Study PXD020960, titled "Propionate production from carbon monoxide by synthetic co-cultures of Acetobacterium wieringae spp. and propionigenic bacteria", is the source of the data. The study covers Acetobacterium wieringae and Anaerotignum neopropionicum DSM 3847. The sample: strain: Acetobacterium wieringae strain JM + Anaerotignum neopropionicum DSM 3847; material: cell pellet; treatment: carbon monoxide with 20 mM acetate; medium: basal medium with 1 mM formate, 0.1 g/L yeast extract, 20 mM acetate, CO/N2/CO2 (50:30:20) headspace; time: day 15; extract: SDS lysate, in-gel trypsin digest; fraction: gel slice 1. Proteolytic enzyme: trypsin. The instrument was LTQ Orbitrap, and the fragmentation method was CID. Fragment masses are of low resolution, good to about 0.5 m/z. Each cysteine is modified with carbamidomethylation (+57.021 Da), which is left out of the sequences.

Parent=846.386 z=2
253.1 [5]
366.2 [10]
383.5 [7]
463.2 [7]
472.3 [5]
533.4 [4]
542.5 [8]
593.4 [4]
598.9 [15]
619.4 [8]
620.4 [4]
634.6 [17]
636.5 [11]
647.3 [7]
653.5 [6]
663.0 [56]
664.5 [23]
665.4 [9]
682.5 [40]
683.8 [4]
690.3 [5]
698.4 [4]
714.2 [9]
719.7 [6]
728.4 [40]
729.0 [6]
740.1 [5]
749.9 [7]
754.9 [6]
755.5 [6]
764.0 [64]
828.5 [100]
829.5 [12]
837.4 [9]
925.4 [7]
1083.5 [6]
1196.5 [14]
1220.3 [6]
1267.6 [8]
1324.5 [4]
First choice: AREDMHNASALAGMAF
Reliability: almost certain, 99%
Theoretical neutral mass: 1690.7556 Da; Cleavages seen: 8 of 15; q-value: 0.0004; From protein: Iron-containing alcohol dehydrogenase (FXB42_01820, A0A5D0WWM4); Organism: Acetobacterium wieringae; Cleavage: one end was not made by the enzyme; Residues whose order the peaks leave open: A1-D4, M5-A8, S9-A10
Peaks accounted for:
m/z 463.2: b8^2
m/z 472.3: b4
m/z 542.5: b10^2
m/z 598.9: b11^2
m/z 634.6: b12^2
m/z 663.0: b13^2
m/z 728.4: b14^2
m/z 764.0: b15^2
m/z 925.4: b8
m/z 1083.5: b10
m/z 1196.5: b11
m/z 1267.6: b12
m/z 1324.5: b13